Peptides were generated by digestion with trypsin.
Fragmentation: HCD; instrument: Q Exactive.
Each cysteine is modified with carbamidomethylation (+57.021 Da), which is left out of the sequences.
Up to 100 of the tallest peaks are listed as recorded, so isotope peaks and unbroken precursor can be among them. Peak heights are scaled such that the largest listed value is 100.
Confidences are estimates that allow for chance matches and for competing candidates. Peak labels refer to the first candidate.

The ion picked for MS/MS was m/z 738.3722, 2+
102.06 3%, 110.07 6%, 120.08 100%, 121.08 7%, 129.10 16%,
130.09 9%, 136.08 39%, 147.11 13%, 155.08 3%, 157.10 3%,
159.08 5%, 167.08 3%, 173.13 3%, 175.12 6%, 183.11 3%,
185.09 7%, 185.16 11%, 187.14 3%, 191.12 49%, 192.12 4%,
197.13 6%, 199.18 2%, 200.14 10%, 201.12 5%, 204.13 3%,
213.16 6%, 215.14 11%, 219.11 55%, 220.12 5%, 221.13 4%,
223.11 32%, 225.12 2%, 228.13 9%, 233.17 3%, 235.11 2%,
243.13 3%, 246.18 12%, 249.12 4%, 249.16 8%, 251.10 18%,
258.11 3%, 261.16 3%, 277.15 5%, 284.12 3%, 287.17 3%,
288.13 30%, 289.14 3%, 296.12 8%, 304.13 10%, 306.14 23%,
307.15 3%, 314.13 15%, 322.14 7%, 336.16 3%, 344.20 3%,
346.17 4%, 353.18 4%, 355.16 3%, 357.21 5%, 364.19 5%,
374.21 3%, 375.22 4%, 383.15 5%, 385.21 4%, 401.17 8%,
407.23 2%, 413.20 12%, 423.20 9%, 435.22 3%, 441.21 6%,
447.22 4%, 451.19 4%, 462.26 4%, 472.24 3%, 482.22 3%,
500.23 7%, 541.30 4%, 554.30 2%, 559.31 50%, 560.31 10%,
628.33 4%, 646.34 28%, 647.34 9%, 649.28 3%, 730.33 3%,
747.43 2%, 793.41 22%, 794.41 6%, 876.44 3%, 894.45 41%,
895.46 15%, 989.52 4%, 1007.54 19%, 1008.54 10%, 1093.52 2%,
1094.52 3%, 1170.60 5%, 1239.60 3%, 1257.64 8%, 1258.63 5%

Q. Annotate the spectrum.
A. 147.11 y(1) +K | 246.18 y(2) +V | 375.22 y(3) +E | 462.26 y(4) +S | 559.31 y(5) +P | 646.34 y(6) +S | 793.41 y(7) +F | 894.45 y(8) +T | 1007.54 y(9) +L | 1170.60 y(10) +Y | 1257.64 y(11) +S | 219.11 b(2) +FA | 306.14 b(3) +S | 129.10 y(1)-H2O | 130.09 y(1)-NH3 | 357.21 y(3)-H2O | 628.33 y(6)-H2O | 989.52 y(9)-H2O | 288.13 b(3)-H2O | 451.19 b(4)-H2O | 191.12 a(2) | 157.10 internal SP-CO | 159.08 internal AS | 167.08 internal SP-H2O | 185.09 internal SP | 187.14 internal LT-CO | 197.13 internal LT-H2O | 215.14 internal LT | 221.13 internal TF-CO | 223.11 internal SY-CO | 235.11 internal FS | 249.12 internal TF | 249.16 internal YL-CO | 251.10 internal SY | 277.15 internal YL | 296.12 internal PSE-H2O | 304.13 internal ASY-H2O | 314.13 internal PSE | 322.14 internal ASY | 336.16 internal TFS | 346.17 internal SYL-H2O | 364.19 internal SYL | 401.17 internal SPSE | 413.20 internal PSEV | 435.22 internal ASYL | 102.06 imm. E | 120.08 imm. F | 136.08 imm. Y | 121.08 imm. F isotope | 192.12 a(2) isotope | 220.12 b(2) isotope | 289.14 b(3)-H2O isotope | 307.15 b(3) isotope | 560.31 y(5) isotope | 647.34 y(6) isotope | 794.41 y(7) isotope | 895.46 y(8) isotope | 1008.54 y(9) isotope | 1258.63 y(11) isotope

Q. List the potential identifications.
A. FASYLTFSPSEVK
Chance of being right: 0.99